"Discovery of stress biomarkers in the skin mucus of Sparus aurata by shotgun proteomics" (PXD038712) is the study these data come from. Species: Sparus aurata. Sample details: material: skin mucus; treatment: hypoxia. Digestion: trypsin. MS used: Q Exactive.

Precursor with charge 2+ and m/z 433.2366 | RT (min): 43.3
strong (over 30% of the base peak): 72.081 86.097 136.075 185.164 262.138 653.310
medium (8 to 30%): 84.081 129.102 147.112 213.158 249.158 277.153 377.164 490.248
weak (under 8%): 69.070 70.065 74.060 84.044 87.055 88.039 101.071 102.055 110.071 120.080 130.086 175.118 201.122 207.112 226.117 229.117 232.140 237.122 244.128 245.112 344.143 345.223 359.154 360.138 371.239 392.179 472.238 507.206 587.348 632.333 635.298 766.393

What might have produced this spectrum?
VIYLDDK (99%)

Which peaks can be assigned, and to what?
y1+	147.112
y2+	262.138
y3+	377.164
y4+	490.248
y5+	653.310
y6+	766.393
b2+	213.158
y1-H2O+	129.102
y1-NH3+	130.086
y2-H2O+	244.128
y2-NH3+	245.112
y3-H2O+	359.154
y3-NH3+	360.138
y4-H2O+	472.238
y5-H2O+	635.298
a2+	185.164
int LD-CO	201.122
int LD	229.117
int IY-CO	249.158
int IY	277.153
int LDD	344.143
int YLD	392.179
int YLDD	507.206
V immonium	72.081
K-NH3 immonium	84.081
L/I immonium	86.097
D immonium	88.039
Y immonium	136.075

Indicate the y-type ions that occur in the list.
y1, y2, y3, y4, y5 and y6.